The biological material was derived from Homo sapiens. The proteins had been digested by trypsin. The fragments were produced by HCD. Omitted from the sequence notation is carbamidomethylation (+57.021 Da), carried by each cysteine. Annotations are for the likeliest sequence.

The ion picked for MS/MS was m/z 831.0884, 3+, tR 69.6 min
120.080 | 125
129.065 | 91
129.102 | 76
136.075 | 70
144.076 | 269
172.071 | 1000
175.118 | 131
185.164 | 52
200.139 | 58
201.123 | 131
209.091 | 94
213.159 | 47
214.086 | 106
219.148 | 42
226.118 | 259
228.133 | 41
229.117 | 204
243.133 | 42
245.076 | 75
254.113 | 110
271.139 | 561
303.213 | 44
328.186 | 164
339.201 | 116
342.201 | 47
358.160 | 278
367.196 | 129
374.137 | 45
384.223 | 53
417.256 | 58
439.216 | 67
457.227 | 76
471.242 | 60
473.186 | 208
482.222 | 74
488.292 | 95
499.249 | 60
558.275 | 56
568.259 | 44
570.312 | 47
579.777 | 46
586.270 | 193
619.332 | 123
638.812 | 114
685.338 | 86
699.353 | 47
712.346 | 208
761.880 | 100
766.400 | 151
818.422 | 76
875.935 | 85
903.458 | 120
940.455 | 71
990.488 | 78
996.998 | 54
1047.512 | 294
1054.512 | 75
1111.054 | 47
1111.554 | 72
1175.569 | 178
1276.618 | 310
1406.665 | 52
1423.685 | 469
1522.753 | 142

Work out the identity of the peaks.
y1 (175.118), y2 (303.213), y3 (417.256), y4 (488.292), y5 (619.332), y6 (766.400), y7 (903.458), y8 (990.488), y9 (1047.512), y10 (1175.569), y11 (1276.618), y11++ (638.812), y12 (1423.685), y12++ (712.346), y13 (1522.753), y13++ (761.880), y14++ (818.422), y15++ (875.935), y16++ (940.455), y17++ (996.998), y18++ (1054.512), y19++ (1111.054), b1 (172.071), b2 (271.139), b3 (384.223), b4 (499.249), y10-NH3++ (579.777), y12-NH3 (1406.665), b2-NH3 (254.113), b3-NH3 (367.196), b4-NH3 (482.222), a1 (144.076), int VL-CO (185.164), int LD-CO (201.123), int VL (213.159), int LD (229.117), int LE (243.133), int ED (245.076), int VLD (328.186), int LDL (342.201), int DLE (358.160), int EDLV (457.227), int LDLE (471.242), int DLED (473.186), immonium F (120.080), y19++ M+1 (1111.554)

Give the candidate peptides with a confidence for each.
[+43.0058]-QVLDLEDLVFTQGSHFMANKR (0.99)

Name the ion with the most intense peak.
Peak m/z 172.071 -> b1: the first residue (Q), charge 1+.

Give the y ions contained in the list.
y1, y2, y3, y4, y5, y6, y7, y8, y9, y10, y11, y12, y13, y14, y15, y16, y17, y18 and y19.

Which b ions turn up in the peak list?
b1, b2, b3 and b4.

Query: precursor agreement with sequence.
Error in ppm: +4.3 (calculated m/z 831.0848).